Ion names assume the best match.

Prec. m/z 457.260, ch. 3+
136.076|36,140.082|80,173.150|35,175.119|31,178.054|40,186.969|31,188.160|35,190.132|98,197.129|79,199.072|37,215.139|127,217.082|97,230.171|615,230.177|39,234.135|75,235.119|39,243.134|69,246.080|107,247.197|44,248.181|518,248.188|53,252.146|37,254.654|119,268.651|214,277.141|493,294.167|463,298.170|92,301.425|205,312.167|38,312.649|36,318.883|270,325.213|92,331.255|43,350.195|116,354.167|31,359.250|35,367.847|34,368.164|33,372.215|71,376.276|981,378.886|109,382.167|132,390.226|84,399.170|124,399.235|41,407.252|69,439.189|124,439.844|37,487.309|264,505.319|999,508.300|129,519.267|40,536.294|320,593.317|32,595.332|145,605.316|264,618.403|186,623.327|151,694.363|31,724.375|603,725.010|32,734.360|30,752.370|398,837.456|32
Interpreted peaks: 505.32 is y2, 376.28 is y1, 230.17 is whole tag, 724.38 is a6, 277.14 is b2-NH3, 294.17 is b2, 752.37 is b6, 536.29 is b4, 605.32 is b5-H2O, 487.31 is y2-H2O, 268.65 is b4^2, 618.40 is y3, 623.33 is b5, 595.33 is a5, 508.30 is a4, 215.14 is internal-IE-CO, 217.08 is internal-ES, 390.23 is b3-NH3, 407.25 is b3, 243.13 is internal-IE, 399.24 is internal-RIE, 519.27 is b4-NH3, 312.17 is b5^2, 199.07 is internal-ES-H2O, 359.25 is y1-NH3, 734.36 is b6-H2O
Potential peptides:
- HRIESELEK(+229.16) | 99%
Calculated monoisotopic mass: 1368.7564 Da
Matched intensity: 68%
Cleavages seen: 7 of 8
Order taken from the database: H1-R2

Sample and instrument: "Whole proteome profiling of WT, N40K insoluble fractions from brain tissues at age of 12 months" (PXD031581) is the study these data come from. The sample material stems from Mus musculus. Digestion protease: trypsin. Instrument and fragmentation method: Q Exactive HF, HCD.